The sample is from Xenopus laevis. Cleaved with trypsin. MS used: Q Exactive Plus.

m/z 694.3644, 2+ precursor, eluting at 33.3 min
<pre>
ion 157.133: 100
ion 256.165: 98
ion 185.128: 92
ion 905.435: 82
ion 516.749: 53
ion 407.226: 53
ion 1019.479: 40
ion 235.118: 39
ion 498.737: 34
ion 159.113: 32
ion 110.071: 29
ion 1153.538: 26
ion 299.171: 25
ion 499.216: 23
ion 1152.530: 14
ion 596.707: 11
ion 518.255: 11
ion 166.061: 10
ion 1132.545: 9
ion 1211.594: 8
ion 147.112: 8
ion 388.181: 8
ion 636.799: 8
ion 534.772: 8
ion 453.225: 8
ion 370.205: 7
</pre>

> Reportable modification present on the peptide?
No.

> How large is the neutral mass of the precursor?
It is 1386.714 Da, since (m/z − 1.00728) × 2 gives that value.

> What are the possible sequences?
AIAINPDSAQPYK (confident, 99%)

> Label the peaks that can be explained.
147.112 (y1) | 407.226 (y3) | 905.435 (y8) | 453.225 (y8(2+)) | 1019.479 (y9) | 1132.545 (y10) | 185.128 (b2) | 256.165 (b3) | 518.255 (y4-NH3) | 157.133 (a2) | 299.171 (int(AIN)) | 499.216 (int(PDSAQ))

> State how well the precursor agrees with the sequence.
The calculated value is m/z 694.3644, and the resulting error is -0.1 ppm.

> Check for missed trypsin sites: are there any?
No site was missed.

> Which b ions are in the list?
b2 and b3.